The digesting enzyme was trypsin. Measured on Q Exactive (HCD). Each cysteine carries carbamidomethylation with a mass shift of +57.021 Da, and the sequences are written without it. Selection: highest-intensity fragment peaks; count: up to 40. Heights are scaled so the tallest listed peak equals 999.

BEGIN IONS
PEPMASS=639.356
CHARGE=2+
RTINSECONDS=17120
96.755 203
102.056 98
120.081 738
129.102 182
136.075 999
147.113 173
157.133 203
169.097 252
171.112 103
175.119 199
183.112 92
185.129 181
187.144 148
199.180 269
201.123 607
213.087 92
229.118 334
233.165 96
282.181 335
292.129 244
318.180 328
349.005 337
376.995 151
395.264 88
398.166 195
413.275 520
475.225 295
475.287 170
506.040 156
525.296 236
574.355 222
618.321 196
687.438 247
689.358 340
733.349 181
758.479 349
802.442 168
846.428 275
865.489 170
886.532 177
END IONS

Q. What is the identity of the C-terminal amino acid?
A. The residue is lysine (K).

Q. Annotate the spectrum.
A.
* 129.102 = y1-H2O+
* 136.075 = immonium Y
* 147.113 = y1+
* 201.123 = a2+
* 229.118 = b2+
* 475.287 = y5+
* 525.296 = y10++
* 574.355 = y6+
* 687.438 = y7+
* 758.479 = y8+
* 886.532 = y9+

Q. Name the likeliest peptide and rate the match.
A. DLYQALVSGAIK
Estimated confidence: 0.99